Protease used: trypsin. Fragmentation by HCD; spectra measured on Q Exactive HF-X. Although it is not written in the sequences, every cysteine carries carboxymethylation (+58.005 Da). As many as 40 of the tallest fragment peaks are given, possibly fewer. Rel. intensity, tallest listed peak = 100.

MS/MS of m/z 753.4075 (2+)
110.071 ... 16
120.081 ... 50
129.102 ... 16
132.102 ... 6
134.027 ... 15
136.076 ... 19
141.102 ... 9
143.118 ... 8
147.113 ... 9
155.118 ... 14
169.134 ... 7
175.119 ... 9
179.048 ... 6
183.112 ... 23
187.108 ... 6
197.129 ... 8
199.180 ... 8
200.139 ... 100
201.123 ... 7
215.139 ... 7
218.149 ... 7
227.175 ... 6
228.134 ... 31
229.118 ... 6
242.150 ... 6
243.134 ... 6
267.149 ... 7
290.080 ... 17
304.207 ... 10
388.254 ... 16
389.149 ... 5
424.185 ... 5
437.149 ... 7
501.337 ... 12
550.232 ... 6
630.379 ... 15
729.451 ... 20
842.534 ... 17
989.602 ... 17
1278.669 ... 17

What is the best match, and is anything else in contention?
NICQFLVEIGLAK (confidence 0.99)

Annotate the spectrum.
m/z 200.14: a2
m/z 120.08: imm. F
m/z 228.13: b2
m/z 729.45: y7
m/z 1278.67: y11
m/z 989.60: y9
m/z 290.08: CQ internal
m/z 842.53: y8
m/z 388.25: y4
m/z 129.10: y1-H2O
m/z 630.38: y6
m/z 501.34: y5
m/z 147.11: y1
m/z 437.15: CQF internal
m/z 201.12: y2-NH3
m/z 218.15: y2
m/z 215.14: EI-CO internal
m/z 242.15: GLA internal
m/z 229.12: VE internal
m/z 243.13: EI internal
m/z 550.23: ICQF internal
m/z 389.15: b3

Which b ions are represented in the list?
b2 and b3.